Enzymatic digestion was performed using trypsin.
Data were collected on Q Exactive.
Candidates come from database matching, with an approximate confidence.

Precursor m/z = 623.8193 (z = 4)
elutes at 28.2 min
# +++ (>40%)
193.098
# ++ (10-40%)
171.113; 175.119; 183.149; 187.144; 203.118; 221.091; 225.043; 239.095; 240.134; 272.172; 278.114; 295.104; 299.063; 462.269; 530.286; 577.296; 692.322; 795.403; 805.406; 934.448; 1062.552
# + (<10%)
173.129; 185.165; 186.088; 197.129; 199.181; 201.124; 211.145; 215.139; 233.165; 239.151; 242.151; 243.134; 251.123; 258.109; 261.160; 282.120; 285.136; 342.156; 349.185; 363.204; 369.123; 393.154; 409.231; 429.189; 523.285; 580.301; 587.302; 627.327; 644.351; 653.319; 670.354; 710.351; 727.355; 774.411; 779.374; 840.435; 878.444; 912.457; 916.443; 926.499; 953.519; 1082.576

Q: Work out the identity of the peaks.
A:
- y1 +R, 175.119
- y3 +SS, 349.185
- y4 +I, 462.269
- y5 +D, 577.296
- y6 +D, 692.322
- y7 +I, 805.406
- y8 +E, 934.448
- y9 +K, 1062.552
- b2 +GY, 221.091
- b3 +G, 278.114
- b11^2+, 587.302
- y8-H2O, 916.443
- a2, 193.098
- internal GL, 171.113
- internal IS-CO, 173.129
- internal IS, 201.124
- internal LE-CO, 215.139
- internal FL-CO, 233.165
- internal LQ, 242.151
- internal LE, 243.134
- internal EQ, 258.109
- internal FL, 261.160
- internal SGH, 282.120
- internal HF, 285.136
- internal GHF, 342.156
- internal SGHF, 429.189

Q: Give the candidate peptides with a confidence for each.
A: GYGLQSGHFLLEQKEIDDISSR, secure, 99%